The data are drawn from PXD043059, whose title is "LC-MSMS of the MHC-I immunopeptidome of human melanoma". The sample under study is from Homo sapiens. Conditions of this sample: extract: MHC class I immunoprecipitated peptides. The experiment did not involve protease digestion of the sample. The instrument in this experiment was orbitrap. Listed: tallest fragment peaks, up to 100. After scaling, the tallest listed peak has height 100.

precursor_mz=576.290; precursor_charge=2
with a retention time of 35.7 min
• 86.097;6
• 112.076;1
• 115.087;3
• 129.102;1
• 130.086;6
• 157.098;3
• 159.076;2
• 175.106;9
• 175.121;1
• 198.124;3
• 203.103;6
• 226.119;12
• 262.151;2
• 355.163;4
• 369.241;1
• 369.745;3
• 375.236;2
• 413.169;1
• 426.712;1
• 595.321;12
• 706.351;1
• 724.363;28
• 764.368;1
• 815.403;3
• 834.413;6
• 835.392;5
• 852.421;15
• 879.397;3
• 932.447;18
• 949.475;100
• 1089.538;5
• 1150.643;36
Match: TTPQEGYISR - 99%
Share of listed intensity explained: 77%; Cleavages seen: 7 of 9; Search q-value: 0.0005; Precursor neutral mass: 1150.565 Da; Order not fixed by the main ion series: G6-Y7
Fragment matches:
ion	m/z
immonium L/I	86.10
a2	175.11
y1	175.12
internal-PQ-CO	198.12
b2	203.10
internal-PQ	226.12
y2	262.15
internal-PQE	355.16
y3	375.24
y7(2+)	426.71
y5	595.32
y6-H2O	706.35
y6	724.36
y7-H2O	834.41
y7-NH3	835.39
y7	852.42
y8-NH3	932.45
y8	949.48